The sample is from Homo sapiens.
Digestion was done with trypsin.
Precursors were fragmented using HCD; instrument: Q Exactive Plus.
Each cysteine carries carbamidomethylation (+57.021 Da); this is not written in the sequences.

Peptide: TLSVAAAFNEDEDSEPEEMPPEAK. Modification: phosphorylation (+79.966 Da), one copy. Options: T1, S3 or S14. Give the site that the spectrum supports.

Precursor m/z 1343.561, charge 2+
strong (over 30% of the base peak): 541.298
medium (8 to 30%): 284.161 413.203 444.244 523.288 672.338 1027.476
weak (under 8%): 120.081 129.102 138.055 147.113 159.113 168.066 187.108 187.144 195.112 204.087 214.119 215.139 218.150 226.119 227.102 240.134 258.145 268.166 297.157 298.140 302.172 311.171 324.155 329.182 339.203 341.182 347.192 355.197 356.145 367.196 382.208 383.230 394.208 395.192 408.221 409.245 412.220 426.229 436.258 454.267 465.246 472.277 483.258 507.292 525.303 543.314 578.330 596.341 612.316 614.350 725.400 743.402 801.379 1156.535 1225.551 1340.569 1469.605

The fragment evidence, b3 at 302.172, b5 at 472.277 and b6 at 543.314, agrees with S14 but not with S3. Agreement with b2 at 215.139, b3 at 302.172 and b6 at 543.314 is found for S14 but not for T1. TLSVAAAFNEDEDS[Phospho]EPEEMPPEAK, modified at S14.

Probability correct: 99%
Labelled peaks:
- 147.113: y1
- 218.150: y2
- 347.192: y3
- 444.244: y4
- 541.298: y5
- 672.338: y6
- 801.379: y7
- 1027.476: y9
- 215.139: b2
- 302.172: b3
- 472.277: b5
- 543.314: b6
- 614.350: b7
- 129.102: y1-H2O
- 329.182: y3-H2O
- 523.288: y5-H2O
- 1225.551: y11-H3PO4
- 1340.569: y12-H3PO4
- 1469.605: y13-H3PO4
- 284.161: b3-H2O
- 383.230: b4-H2O
- 454.267: b5-H2O
- 525.303: b6-H2O
- 596.341: b7-H2O
- 743.402: b8-H2O
- 187.144: a2
- 159.113: int(SV-CO)
- 187.108: int(SV)
- 195.112: int(PP)
- 214.119: int(AAA)
- 227.102: int(EP)
- 240.134: int(SVA-H2O)
- 258.145: int(SVA)
- 298.140: int(PEA)
- 324.155: int(PPE)
- 356.145: int(EPE)
- 395.192: int(PPEA)
- 120.081: immonium F